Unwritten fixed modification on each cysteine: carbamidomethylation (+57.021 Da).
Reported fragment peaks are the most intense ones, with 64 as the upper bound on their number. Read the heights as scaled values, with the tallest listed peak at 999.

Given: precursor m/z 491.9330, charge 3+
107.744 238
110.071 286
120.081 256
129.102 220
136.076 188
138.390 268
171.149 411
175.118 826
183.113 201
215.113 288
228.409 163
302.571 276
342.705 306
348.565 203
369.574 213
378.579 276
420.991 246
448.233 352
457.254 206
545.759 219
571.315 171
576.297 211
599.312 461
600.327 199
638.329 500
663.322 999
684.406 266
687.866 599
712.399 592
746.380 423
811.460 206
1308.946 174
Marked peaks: 175.118 (y1), 448.233 (y3), 576.297 (y4), 663.322 (y5), 638.329 (y10²⁺), 687.866 (y11²⁺), 599.312 (b5), 712.399 (b6), 811.460 (b7), 171.149 (a2), 571.315 (a5), 684.406 (a6)
Best hit: VVDREIVSQCIR, probability 0.99
PTMs: only the fixed ones
Precursor mass error: +0.2 ppm
Protein match: Fatty acid synthase subunit alpha (ASPBRDRAFT_205359, A0A1L9UUG5)
Organism: Aspergillus brasiliensis
Measured neutral mass: 1472.777 Da
Order not shown by the fragments: D3-E5, C10-I11

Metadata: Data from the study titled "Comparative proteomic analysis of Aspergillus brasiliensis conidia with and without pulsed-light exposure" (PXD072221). The material is from Aspergillus brasiliensis CBS 101740. Experimental condition: strain: CBS 101740; material: conidia; treatment: untreated control; dose: 0 J/cm2. The digestion used trypsin. Instrument used: Q Exactive HF.